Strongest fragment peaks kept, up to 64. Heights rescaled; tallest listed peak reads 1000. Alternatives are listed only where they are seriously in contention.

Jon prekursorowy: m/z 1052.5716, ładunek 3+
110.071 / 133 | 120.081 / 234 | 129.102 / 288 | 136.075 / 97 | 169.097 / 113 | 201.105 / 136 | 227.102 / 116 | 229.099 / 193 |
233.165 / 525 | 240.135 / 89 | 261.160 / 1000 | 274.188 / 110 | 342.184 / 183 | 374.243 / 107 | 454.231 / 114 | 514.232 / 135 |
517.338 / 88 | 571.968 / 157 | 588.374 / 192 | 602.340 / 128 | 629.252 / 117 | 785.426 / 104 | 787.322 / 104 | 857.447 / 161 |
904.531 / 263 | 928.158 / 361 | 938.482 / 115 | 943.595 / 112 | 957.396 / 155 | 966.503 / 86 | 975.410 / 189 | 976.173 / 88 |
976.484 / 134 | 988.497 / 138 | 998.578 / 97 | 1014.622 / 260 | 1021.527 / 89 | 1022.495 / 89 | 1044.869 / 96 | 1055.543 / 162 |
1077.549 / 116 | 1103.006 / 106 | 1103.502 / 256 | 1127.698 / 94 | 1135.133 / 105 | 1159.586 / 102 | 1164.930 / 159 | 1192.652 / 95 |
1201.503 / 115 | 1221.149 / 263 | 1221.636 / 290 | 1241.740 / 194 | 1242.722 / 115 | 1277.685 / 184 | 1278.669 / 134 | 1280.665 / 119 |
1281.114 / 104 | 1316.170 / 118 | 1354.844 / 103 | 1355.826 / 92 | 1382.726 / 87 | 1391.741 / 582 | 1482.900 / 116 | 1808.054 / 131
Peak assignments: imm F (120.08); y(1)-H2O (129.10); int(PE) (227.10); a(2) (233.17); b(2) (261.16); int(IPM) (342.18); b(3) (374.24); int(PEVQ) (454.23); int(PMLGD) (514.23); y(4) (517.34); y(5) (588.37); b(5) (602.34); y(16)(2+) (904.53); y(26)(3+) (928.16); y(8) (943.60); y(18)(2+) (998.58); y(9) (1014.62); y(10) (1127.70); y(21)(2+) (1135.13); y(22)(2+) (1192.65); y(23)(2+) (1221.15); y(11) (1241.74); y(24)(2+) (1277.69); y(12) (1354.84); y(26)-H2O(2+) (1382.73); y(26)(2+) (1391.74); y(13) (1482.90); y(16) (1808.05)
Best candidate: IFIPMLGDDSASTPEVQLNLAELIAKEIK
Confidence in the match: 99%
Elemental formula: C142H235N33O45S
Calculated monoisotopic mass: 3154.6836 Da
Mass error: +3.0 ppm
Bond coverage: 16 of 28
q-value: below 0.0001
Order taken from the database: I1-F2, P4-M5, D9-A11, S12-T13, P14-V16, E22-I24, K26-K29

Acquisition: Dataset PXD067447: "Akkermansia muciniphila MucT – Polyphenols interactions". Origin (species): Akkermansia muciniphila ATCC BAA-835. Experimental condition: strain: MucT (ATCC BAA-835); material: cells; medium: basal medium; treatment: vehicle control; time: 21 h. Proteolysis: trypsin. Recorded with HCD fragmentation (instrument: Orbitrap Exploris 480).